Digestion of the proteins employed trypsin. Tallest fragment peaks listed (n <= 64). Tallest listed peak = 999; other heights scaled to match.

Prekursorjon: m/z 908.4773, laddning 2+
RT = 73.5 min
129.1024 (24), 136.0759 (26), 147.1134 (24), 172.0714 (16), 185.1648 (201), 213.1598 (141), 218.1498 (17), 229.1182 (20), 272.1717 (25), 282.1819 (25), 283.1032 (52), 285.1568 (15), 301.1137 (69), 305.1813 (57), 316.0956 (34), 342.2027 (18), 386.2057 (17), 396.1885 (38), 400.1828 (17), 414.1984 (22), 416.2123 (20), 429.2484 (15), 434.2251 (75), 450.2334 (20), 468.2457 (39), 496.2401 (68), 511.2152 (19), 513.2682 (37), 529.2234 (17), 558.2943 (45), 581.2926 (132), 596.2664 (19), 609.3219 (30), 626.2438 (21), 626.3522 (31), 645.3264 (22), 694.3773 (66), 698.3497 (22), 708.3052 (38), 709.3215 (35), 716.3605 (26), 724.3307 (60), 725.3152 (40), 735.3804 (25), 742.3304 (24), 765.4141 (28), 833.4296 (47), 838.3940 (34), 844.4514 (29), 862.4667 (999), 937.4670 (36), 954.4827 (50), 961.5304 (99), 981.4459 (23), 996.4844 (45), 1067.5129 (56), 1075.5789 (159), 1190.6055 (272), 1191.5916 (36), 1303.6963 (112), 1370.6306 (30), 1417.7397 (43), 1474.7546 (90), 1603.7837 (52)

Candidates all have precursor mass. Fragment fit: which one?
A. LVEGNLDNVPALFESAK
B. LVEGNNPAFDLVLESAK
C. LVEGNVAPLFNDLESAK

Candidate A, LVEGNLDNVPALFESAK.

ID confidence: very strong, 99%
Marked peaks: y8 (862.4667) | y11 (1190.6055) | a2 (185.1648) | y10 (1075.5789) | b2 (213.1598) | y5 (581.2926) | y12 (1303.6963) | y9 (961.5304) | y14 (1474.7546) | y4 (434.2251) | internal EGN (301.1137) | b5-17 (496.2401) | y6 (694.3773) | y3 (305.1813) | internal EGN-18 (283.1032) | y15 (1603.7837) | b9 (954.4827) | internal PALFE (558.2943) | y13 (1417.7397) | b5 (513.2682) | b9-17 (937.4670) | b8-17 (838.3940) | b6 (626.3522) | b6-17 (609.3219) | y8-18 (844.4514) | y7 (765.4141) | internal PAL (282.1819) | y1 (147.1134) | y1-18 (129.1024) | internal PALFES (645.3264) | internal EGNL (414.1984) | y4-18 (416.2123) | internal VE (229.1182) | b3 (342.2027) | y2 (218.1498) | internal VEGN (400.1828) | internal GN (172.0714) | internal GNL (285.1568) | internal PALF (429.2484)